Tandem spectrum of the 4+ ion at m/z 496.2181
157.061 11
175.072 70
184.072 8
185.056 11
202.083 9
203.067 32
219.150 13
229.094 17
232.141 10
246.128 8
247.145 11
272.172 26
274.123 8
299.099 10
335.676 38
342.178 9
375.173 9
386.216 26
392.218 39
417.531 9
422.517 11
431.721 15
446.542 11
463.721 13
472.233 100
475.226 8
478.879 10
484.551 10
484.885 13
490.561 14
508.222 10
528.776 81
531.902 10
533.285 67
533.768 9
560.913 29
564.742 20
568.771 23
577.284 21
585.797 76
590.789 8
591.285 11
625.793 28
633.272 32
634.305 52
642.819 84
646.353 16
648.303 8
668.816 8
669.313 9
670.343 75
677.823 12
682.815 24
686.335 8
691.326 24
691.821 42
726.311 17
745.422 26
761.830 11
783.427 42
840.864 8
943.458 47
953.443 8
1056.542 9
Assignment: DSVSAAWHTYDMDRDGR (very strong, 99%)
Mods: none
Calculated monoisotopic mass: 1980.8384 Da
Error: +2.4 ppm
Backbone bonds with an ion: 9 of 16
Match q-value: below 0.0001
Order taken from the database: D1-S2, T9-D11, M12-D15, G16-R17
Fragment matches:
ion	m/z
a2	175.072
b2	203.067
y10++	633.272
y14+++	560.913
y9++	564.742
y11++	726.311
y12++	761.830
b2-H2O	185.056
y10+++	422.517
y2	232.141
y12+++	508.222
y13+++	531.902
y6++	375.173
y14++	840.864
Probable second peptide in the scan: DSNNLC[Carbamidomethyl]LHFNPR/3 at m/z 496.24, with y2 272.172, y3 386.216, y4 533.285, y5 670.343, y6 783.427, y7 943.458, y8 1056.542

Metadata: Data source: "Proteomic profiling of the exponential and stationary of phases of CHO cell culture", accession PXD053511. The sample is from Cricetulus griseus. Experimental condition: strain: CHO-K1GS (non-antibody producing); material: cell pellet; medium: CD FortiCHO with 4 mM L-glutamine; treatment: cycloheximide before harvest; dose: 100 µg/ml for 5 min; time: 96 h (exponential phase). The proteins underwent trypsin digestion. Run on Orbitrap Eclipse, fragmented with HCD.